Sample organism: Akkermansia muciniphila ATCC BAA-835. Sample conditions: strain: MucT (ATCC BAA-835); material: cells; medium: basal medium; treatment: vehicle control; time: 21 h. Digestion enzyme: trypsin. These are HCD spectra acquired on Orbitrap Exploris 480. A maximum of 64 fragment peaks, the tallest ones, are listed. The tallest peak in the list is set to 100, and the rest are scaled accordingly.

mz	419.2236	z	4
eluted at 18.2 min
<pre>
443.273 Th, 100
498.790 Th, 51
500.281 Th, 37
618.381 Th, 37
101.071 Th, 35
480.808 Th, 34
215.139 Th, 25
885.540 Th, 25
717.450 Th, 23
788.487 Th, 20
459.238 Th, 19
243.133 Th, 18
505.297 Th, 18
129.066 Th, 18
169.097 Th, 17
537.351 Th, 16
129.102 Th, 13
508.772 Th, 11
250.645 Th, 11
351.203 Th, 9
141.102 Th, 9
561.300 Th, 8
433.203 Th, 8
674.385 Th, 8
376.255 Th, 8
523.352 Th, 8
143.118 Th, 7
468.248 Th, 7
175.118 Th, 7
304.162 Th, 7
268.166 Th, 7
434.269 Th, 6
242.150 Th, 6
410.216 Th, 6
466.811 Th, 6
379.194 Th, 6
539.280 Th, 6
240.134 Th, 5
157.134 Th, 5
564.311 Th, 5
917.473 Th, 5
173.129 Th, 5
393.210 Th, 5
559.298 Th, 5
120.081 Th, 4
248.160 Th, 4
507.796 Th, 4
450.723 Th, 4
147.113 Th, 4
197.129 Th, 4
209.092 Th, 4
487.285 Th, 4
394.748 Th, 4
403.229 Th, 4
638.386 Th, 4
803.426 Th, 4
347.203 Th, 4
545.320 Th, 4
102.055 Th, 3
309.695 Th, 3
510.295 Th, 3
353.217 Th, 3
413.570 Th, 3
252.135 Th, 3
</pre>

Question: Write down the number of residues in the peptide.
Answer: Length: 14 residues.

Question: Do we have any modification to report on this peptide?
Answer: No modification to report.

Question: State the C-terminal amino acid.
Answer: R = arginine.

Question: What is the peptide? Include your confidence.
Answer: {"EKIDATVNELKEER": "99%"}

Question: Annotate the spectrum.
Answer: a1 102.055, y1 175.118, b2-H2O 240.134, y2 304.162, b3-H2O 353.217, y6-H2O(2+) 393.210, y3 433.203, y7-NH3(2+) 450.723, y7(2+) 459.238, b4-H2O 468.248, y8(2+) 508.772, b5-H2O 539.280, y9(2+) 559.298, y4 561.300, y5 674.385, y6 803.426, y7 917.473
Probably mixed in: GAIEPAVLEKTK (3+), giving b2 129.066, y1 147.113, b3 242.150, y2 248.160, y3 376.255, y4 505.297, y5 618.381, y6 717.450, y7 788.487, y8 885.540